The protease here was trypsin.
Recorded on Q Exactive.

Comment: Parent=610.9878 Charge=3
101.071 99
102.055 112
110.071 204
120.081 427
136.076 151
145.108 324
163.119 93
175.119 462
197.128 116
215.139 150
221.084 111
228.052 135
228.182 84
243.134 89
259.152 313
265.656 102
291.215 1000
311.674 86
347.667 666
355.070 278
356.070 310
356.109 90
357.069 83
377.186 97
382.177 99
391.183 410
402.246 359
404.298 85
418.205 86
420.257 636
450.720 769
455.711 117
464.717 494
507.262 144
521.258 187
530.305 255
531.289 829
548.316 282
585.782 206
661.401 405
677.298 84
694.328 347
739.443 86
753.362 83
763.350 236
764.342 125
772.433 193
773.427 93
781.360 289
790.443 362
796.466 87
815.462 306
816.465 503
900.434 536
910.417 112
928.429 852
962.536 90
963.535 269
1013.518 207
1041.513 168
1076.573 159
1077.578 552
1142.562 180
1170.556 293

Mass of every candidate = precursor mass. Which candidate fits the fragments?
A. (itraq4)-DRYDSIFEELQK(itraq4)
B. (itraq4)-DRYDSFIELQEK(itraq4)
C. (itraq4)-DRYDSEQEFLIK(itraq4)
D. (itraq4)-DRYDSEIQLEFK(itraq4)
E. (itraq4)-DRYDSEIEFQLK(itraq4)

B fits best. Matched b and y ions by option: 11 for A, 15 for B, 8 for C, 7 for D and 8 for E.

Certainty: very high, 99%
Fragment assignments:
  291.215 y1
  928.429 b6
  531.289 y3-NH3
  347.667 b4++
  420.257 y2
  900.434 a6
  464.717 b6++
  120.081 Imm-F
  391.183 b5++
  661.401 y4
  790.443 y5
  402.246 y2-H2O
  694.328 b4
  145.108 cleaved tag
  1170.556 b8
  781.360 b5
  548.316 y3
  530.305 y3-H2O
  763.350 b5-H2O
  1013.518 a7
  585.782 b8++
  772.433 y5-H2O
  521.258 b7++
  1142.562 a8
  1041.513 b7
  136.076 Imm-Y
  215.139 IE-CO internal
  455.711 b6-H2O++
  102.055 Imm-E
  910.417 b6-H2O
  265.656 y3-H2O++
  382.177 b5-H2O++
  101.071 Imm-Q
  243.134 IE internal
  677.298 b4-NH3
  753.362 a5